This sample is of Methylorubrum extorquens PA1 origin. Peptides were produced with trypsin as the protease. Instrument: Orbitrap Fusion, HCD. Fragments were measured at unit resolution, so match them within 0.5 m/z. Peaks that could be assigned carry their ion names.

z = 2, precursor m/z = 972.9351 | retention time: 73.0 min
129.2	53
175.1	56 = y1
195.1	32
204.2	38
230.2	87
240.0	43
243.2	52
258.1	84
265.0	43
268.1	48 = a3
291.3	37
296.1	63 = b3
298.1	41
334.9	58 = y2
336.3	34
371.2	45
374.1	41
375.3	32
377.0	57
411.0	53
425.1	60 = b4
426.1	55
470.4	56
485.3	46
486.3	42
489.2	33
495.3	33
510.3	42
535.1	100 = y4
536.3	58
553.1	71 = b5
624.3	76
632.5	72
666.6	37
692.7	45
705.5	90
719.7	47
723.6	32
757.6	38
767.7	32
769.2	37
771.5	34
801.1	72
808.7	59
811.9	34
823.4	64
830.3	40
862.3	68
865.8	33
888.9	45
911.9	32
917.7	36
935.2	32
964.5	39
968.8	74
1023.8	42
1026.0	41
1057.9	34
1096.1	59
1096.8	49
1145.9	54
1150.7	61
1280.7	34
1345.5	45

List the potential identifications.
1. [-17.0265]-QAIEQLEGGGEDEASLC[+57.0215]R - firm, 99%